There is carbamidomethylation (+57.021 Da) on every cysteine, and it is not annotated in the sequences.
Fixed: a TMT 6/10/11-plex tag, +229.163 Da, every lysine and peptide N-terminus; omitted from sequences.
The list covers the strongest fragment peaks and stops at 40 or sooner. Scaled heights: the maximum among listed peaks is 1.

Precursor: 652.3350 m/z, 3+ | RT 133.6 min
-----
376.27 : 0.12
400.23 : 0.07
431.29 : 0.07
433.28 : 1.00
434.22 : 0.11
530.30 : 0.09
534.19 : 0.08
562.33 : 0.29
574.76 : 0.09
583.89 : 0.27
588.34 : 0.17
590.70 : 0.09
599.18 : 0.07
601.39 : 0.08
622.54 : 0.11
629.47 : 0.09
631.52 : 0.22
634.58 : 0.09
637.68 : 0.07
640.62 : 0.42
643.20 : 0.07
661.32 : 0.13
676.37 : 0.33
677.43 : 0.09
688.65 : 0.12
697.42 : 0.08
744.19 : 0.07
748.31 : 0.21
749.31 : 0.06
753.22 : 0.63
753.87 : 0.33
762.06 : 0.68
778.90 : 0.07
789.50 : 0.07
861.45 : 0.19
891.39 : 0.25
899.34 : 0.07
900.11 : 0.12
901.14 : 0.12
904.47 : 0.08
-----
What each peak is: 376.27 y1 | 431.29 b6^2 | 433.28 y2 | 434.22 y2 isotope | 530.30 b3 | 562.33 y3 | 574.76 b8-H2O^2 | 583.89 b8^2 | 601.39 b4 | 631.52 b9-H2O^2 | 640.62 b9^2 | 676.37 y4 | 677.43 y4 isotope | 697.42 b10^2 | 748.31 b5 | 749.31 b5 isotope | 762.06 b11^2 | 789.50 y5 | 861.45 b6 | 904.47 y6
Assignment: DGQAM(ox)LW(kyn)DLNEGK, 90%
Chemical formula: C78[13C]8H137N19[15N]2O28S
Matched intensity: 62%
Backbone bonds with an ion: 10 of 12
Order not fixed by the main ion series: D1-Q3

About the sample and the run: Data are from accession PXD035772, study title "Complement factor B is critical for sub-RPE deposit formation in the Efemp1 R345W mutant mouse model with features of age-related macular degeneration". The sample was sourced from Mus musculus. The enzyme used for digestion was trypsin. Data were collected with CID fragmentation on Orbitrap Fusion Lumos. MS2 resolution: low (0.5 m/z tolerance).